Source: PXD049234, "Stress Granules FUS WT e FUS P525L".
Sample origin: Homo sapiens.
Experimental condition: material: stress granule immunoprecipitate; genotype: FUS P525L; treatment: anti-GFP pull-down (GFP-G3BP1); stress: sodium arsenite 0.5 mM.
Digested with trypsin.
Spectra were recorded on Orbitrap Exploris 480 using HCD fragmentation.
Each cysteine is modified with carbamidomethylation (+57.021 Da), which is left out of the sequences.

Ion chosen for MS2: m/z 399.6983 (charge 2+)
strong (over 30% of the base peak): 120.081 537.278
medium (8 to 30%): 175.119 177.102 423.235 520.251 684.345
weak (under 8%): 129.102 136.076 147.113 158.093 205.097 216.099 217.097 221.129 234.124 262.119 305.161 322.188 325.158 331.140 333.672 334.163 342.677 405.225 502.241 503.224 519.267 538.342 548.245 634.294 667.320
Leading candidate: GGFNTFR (99%)
Elemental formula: C36H51N11O10
Intensity explained: 92%
Cleavages seen: 5 of 6
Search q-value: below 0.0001
Protein match: Probable ATP-dependent RNA helicase DDX5 (DDX5, P17844)
Residues: 503-509
Measured neutral mass: 797.382 Da
Order taken from the database: none
Ions assigned: 120.081 = Imm-F | 537.278 = y4 | 520.251 = y4-NH3 | 423.235 = y3 | 177.102 = GF-CO internal | 175.119 = y1 | 684.345 = y5 | 519.267 = y4-H2O | 322.188 = y2 | 262.119 = b3 | 334.163 = y5-NH3++ | 667.320 = y5-NH3 | 205.097 = GF internal | 305.161 = y2-NH3 | 405.225 = y3-H2O | 158.093 = y1-NH3 | 333.672 = y5-H2O++ | 234.124 = a3 | 216.099 = NT internal | 342.677 = y5++